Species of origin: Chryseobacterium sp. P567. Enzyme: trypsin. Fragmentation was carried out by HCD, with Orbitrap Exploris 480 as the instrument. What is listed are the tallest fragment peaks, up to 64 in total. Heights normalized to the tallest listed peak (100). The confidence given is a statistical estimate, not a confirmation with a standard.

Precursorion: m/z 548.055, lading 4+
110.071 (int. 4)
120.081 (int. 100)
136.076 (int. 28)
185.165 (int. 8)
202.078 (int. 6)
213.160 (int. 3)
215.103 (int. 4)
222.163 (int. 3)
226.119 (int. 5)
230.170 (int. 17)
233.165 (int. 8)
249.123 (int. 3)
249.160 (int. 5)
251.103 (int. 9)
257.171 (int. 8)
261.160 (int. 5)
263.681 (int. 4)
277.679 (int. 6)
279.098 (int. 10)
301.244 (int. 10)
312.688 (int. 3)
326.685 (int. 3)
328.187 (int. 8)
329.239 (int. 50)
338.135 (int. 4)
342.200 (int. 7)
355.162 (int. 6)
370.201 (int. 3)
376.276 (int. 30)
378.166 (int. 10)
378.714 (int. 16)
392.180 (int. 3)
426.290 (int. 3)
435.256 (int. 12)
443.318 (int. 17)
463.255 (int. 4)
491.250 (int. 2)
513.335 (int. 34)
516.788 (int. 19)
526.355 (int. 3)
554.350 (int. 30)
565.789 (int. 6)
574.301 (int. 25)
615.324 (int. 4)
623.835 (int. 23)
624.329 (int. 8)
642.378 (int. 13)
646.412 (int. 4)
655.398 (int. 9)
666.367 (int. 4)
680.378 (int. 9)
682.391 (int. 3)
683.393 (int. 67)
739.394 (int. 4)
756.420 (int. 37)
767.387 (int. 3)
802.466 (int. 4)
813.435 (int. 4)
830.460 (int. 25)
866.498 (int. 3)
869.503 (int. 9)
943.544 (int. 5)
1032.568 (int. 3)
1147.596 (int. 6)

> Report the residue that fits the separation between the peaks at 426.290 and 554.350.
The observed gap, 128.060, agrees with the residue mass of glutamine (Q), 128.059.

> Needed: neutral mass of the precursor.
2188.191 Da, i.e. (m/z − 1.00728) × 4.

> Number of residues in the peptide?
It has 14 residues.

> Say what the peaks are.
| m/z | ion |
|---|---|
| 110.071 | immonium H |
| 120.081 | immonium F |
| 136.076 | immonium Y |
| 185.165 | internal LV-CO |
| 213.160 | internal LV |
| 215.103 | internal VD |
| 226.119 | internal PQ |
| 230.170 | cleaved tag |
| 233.165 | internal FL-CO |
| 251.103 | internal DY-CO |
| 257.171 | y2 2+ |
| 261.160 | internal FL |
| 279.098 | internal DY |
| 301.244 | a1 |
| 312.688 | y3-H2O 2+ |
| 328.187 | internal LVD |
| 329.239 | b1 |
| 355.162 | internal PQE |
| 370.201 | y4-NH3 2+ |
| 376.276 | y1 |
| 378.166 | internal VDY |
| 378.714 | y4 2+ |
| 392.180 | internal DYI |
| 426.290 | b2 |
| 435.256 | y5 2+ |
| 491.250 | internal LVDY |
| 513.335 | y2 |
| 516.788 | y6 2+ |
| 526.355 | a3 |
| 554.350 | b3 |
| 565.789 | y7-NH3 2+ |
| 574.301 | y7 2+ |
| 615.324 | y8-NH3 2+ |
| 623.835 | y8 2+ |
| 642.378 | y3 |
| 655.398 | a4 |
| 666.367 | b4-NH3 |
| 680.378 | y9 2+ |
| 683.393 | b4 |
| 739.394 | y4-NH3 |
| 756.420 | y4 |
| 802.466 | a5 |
| 813.435 | b5-NH3 |
| 830.460 | b5 |
| 869.503 | y5 |
| 943.544 | b6 |
| 1032.568 | y6 |
| 1147.596 | y7 |

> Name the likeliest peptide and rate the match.
1. [TMT6plex]-VPQEFLVDYINEHK[TMT6plex] (0.99)

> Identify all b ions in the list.
b1, b2, b3, b4, b5 and b6.

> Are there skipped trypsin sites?
It has none.

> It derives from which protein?
3-phosphoglycerate dehydrogenase (EG352_22695, A0AAD0YWF2, Chryseobacterium indologenes), residues 29 to 42; it is shared, with other genes numbering 2.